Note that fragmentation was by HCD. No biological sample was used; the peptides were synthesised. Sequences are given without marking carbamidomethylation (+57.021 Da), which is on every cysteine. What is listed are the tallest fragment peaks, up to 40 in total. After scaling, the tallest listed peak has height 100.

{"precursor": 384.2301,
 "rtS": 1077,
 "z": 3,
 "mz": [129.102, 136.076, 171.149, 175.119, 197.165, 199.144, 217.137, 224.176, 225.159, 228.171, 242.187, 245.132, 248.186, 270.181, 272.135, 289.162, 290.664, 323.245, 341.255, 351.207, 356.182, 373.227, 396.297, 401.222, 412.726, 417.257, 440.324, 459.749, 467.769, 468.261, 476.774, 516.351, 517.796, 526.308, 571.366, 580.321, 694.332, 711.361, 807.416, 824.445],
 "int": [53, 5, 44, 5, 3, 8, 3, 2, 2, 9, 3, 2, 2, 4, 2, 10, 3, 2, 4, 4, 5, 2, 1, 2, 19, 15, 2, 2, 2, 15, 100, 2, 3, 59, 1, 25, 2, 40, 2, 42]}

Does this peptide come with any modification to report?
None to report.

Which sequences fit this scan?
VVKLMYKNR 99%

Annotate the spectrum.
Imm-Y at 136.076 | a2 at 171.149 | y1 at 175.119 | b2 at 199.144 | internal LM-CO at 217.137 | internal VK at 228.171 | internal KL at 242.187 | internal LM at 245.132 | y2-NH3 at 272.135 | y2 at 289.162 | y4^2 at 290.664 | internal VKL at 341.255 | y8^3 at 351.207 | y5^2 at 356.182 | internal KLM at 373.227 | y6^2 at 412.726 | y3 at 417.257 | b4 at 440.324 | y7-NH3^2 at 468.261 | y7^2 at 476.774 | y8-NH3^2 at 517.796 | y8^2 at 526.308 | b5 at 571.366 | y4 at 580.321 | y5-NH3 at 694.332 | y5 at 711.361 | y6-NH3 at 807.416 | y6 at 824.445